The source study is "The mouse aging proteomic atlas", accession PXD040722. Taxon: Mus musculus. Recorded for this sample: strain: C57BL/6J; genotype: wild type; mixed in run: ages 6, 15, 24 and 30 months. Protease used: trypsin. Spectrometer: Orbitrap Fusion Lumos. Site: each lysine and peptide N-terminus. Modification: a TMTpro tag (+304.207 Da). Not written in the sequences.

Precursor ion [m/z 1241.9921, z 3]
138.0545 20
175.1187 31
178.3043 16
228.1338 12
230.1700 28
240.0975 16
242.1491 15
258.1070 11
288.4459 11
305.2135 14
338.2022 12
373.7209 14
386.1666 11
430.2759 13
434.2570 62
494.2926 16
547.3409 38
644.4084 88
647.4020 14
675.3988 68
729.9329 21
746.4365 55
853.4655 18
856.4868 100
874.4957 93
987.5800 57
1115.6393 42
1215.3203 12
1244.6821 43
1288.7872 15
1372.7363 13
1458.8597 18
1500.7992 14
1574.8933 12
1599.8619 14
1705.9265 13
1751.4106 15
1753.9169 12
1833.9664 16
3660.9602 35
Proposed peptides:
  ELQAQLQEQQVQVEM[Oxidation]DMSKPDLTAALR	55%
  ELQAQLQEQQVQVEMDM[Oxidation]SKPDLTAALR	45%
Measured neutral mass: 3722.954 Da
Fragment ions, taking the likeliest candidate:
175.1187,y1
228.1338,int(QV)
240.0975,int(QE-H2O)
242.1491,int(LQ)
258.1070,int(QE)
305.2135,whole tag
386.1666,int(QEQ)
430.2759,y4
434.2570,b1
547.3409,b2
644.4084,y6
647.4020,a3
675.3988,b3
746.4365,b4
856.4868,y8
874.4957,b5
987.5800,b6
1115.6393,b7
1244.6821,b8
1288.7872,y9
1372.7363,b9
1500.7992,b10
1599.8619,b11
1833.9664,y14-CH4SO